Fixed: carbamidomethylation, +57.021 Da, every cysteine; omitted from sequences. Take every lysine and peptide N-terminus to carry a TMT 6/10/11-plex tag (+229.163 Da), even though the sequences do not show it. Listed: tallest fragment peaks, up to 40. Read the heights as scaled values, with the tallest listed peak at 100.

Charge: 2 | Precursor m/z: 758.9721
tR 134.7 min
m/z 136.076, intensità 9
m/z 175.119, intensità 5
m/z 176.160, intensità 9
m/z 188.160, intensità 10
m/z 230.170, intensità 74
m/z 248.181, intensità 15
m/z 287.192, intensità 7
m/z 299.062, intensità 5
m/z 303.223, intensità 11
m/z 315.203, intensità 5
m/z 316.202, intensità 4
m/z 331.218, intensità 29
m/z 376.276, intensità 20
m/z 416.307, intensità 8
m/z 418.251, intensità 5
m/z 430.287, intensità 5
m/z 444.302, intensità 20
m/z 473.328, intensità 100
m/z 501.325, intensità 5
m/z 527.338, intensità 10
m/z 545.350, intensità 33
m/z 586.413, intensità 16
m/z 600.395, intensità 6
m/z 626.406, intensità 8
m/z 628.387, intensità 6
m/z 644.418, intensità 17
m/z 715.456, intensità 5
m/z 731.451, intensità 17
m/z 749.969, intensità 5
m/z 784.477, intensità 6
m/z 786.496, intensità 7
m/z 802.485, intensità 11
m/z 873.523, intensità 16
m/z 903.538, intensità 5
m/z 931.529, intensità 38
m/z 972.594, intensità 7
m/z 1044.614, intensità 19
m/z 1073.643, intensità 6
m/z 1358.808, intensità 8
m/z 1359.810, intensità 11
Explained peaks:
- 376.276: y1 +K
- 473.328: y2 +P
- 586.413: y3 +L
- 715.456: y4 +E
- 786.496: y5 +A
- 873.523: y6 +S
- 972.594: y7 +V
- 1073.643: y8 +T
- 331.218: b1 +T
- 444.302: b2 +I
- 545.350: b3 +T
- 644.418: b4 +V
- 731.451: b5 +S
- 802.485: b6 +A
- 931.529: b7 +E
- 1044.614: b8 +L
- 527.338: b3-H2O
- 626.406: b4-H2O
- 784.477: b6-H2O
- 303.223: a1
- 416.307: a2
- 903.538: a7
- 749.969: precursor-H2O++
- 230.170: intact tag
Best candidate: TITVSAELPK
Reliability: 0.90
Close rivals: TVATLSILGTRR, probability 0.05
Different peptides fit this precursor.
Chemical formula: C63[13C]8H123N13[15N]2O20
Share of listed intensity explained: 81%
Bonds covered: 9 of 9
Neutral mass: 1515.930 Da

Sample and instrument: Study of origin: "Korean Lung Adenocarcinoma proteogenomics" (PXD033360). Sampled organism(s): Homo sapiens. Sample details: material: lung tissue; clinical group: never-smoker lung adenocarcinoma without EGFR or ALK alteration; extract: tryptic peptides, high-pH reversed-phase fraction, global proteome; fraction: 6. Digestion enzyme: trypsin. Mass spectrometer Q Exactive, fragmentation HCD.